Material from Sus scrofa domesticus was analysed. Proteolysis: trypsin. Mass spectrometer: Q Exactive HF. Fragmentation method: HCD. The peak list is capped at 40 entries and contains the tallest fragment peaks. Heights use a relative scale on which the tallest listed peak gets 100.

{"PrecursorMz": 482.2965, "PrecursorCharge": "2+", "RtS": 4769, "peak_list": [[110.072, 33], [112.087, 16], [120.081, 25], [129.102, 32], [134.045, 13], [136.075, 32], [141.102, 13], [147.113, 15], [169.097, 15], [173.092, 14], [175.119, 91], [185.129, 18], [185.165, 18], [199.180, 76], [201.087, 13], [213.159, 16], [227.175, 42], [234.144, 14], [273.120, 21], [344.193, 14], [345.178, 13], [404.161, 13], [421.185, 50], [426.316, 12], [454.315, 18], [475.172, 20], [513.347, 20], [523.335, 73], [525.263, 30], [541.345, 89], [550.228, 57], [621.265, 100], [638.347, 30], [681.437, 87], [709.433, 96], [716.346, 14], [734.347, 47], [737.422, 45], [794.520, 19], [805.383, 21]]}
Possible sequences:
  LLVLYQSK | high, 99%
Modified residues: none
Monoisotopic mass: 962.5801 Da
Neutral mass: 962.578 Da
Assigned peaks:
y1-H2O	129.102
immonium Y	136.075
y1	147.113
a2	199.180
b2	227.175
y2	234.144
y3-H2O	344.193
y3-NH3	345.178
y4	525.263
y5	638.347
y6	737.422